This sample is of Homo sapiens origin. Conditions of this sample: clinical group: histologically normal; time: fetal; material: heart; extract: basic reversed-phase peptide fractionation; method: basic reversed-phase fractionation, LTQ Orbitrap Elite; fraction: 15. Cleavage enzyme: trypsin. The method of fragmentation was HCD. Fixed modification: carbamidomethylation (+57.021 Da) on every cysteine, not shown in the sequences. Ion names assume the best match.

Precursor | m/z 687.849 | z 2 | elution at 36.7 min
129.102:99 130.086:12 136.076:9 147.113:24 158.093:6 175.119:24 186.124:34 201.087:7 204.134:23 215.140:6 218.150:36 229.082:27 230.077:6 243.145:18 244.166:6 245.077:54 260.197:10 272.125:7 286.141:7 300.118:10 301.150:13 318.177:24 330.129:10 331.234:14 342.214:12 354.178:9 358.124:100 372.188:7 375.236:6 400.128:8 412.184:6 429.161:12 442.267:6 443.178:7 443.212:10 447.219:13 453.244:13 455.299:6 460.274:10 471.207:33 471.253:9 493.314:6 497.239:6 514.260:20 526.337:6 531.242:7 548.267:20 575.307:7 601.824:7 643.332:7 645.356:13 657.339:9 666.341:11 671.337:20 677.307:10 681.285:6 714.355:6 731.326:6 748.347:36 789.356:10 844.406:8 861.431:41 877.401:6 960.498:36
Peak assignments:
y1-H2O 129.102
y1-NH3 130.086
y1 147.113
y2-H2O 186.124
y2 204.134
b2 230.077
GGK internal 243.145
y3-NH3 301.150
y3 318.177
GGKV internal 342.214
y4 447.219
b5-NH3 497.239
b5 514.260
y5-NH3 531.242
y5 548.267
y12++ 601.824
y6 677.307
y7-NH3 731.326
y7 748.347
y8-NH3 844.406
y8 861.431
y9 960.498
Rank 1: [Carbamyl]-EGGKVIAETENGK
Probability: 99%
Mods: carbamylation on the N-terminus | Formula: C56H95N17O23 | Matched intensity: 45% | Bonds covered: 11 of 12 | Taxon: Homo sapiens | Observed mass: 1373.683 Da | Order taken from the database: G3-K4